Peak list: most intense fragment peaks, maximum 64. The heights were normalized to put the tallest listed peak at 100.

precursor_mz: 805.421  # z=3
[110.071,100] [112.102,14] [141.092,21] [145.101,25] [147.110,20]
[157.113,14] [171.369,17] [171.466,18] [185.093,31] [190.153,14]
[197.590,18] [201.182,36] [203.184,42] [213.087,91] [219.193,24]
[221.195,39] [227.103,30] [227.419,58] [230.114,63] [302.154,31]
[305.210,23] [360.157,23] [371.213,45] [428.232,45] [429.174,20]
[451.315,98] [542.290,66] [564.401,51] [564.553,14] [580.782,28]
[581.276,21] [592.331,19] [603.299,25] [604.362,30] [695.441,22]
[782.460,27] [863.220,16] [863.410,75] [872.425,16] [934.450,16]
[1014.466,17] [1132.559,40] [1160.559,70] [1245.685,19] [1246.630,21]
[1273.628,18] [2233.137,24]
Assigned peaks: y_1 451.315 | y_2 564.401 | y_3 695.441 | y_4 782.460 | b_7 863.410 | b_8 934.450 | b_10 1160.559 | b_10++ 580.782 | b_11 1273.628 | b_9-NH3 1014.466 | PDF internal 360.157 | PHRPD internal 603.299 | imm H 110.071 | whole tag 305.210
Proposed sequence: (+42.01)-AFPHRPDAPELPDFSMLK(+304.21)
Reliability: 90%
Could also be: -
PTMs: acetylation on the N-terminus and an iTRAQ 8-plex tag on K18
Monoisotopic mass: 2413.2407 Da
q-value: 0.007
Protein match: VPS33B late endosome and lysosome associated (VPS33B, A0A452EGX5)
Position in protein: 2-19
Measured neutral mass: 2413.241 Da
Order not shown by the fragments: A1-D7, P9-E10, P12-F14

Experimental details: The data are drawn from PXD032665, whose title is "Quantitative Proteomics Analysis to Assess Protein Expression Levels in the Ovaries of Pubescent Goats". Biological source: Capra hircus. The sample: strain: Anhui white goat; material: ovary; itraq mix: prepubertal and pubertal ovaries. Proteins were cut into peptides with trypsin. Instrument used: Q Exactive HF.